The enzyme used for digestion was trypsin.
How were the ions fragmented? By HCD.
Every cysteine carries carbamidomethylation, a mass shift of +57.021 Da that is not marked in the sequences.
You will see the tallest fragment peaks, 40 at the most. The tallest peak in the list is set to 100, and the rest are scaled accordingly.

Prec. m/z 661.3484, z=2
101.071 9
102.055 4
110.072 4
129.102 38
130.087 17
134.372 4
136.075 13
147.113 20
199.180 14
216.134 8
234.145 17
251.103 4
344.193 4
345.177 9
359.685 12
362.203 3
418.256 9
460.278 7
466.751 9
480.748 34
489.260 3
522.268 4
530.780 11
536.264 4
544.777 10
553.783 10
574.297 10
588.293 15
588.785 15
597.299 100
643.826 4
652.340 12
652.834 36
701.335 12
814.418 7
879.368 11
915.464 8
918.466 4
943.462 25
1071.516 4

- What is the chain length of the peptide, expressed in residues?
  The peptide is 10 residues long.

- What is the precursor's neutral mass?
  With 1.00728 as the proton mass, (m/z − 1.00728) × 2 = 1320.682 Da.

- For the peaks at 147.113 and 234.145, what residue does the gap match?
  The two peaks differ by 87.032; this matches serine (S), residue mass 87.032.

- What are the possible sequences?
  RFREELEQSK - 99%

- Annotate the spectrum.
  y1 = 147.11, y2 = 234.15, y3 = 362.20, b3 = 460.28, b5(2+) = 359.69, b7(2+) = 480.75, b8(2+) = 544.78, b9(2+) = 588.29, y1-H2O = 129.10, y1-NH3 = 130.09, y2-H2O = 216.13, y3-H2O = 344.19, y3-NH3 = 345.18, b5-NH3 = 701.34, b6-NH3 = 814.42, b7-NH3 = 943.46, b8-NH3 = 1071.52, b8-NH3(2+) = 536.26, parent-H2O(2+) = 652.34, parent-NH3(2+) = 652.83, immonium Q = 101.07, immonium E = 102.06

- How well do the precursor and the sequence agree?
  Taking 661.3466 as the calculated m/z, the error equals +2.7 ppm.

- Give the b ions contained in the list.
  b3, b5, b7, b8 and b9.

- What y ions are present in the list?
  y1, y2 and y3.

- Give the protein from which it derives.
  Nuclear mitotic apparatus protein 1 (Numa1, E9Q7G0), residues 1376 to 1385.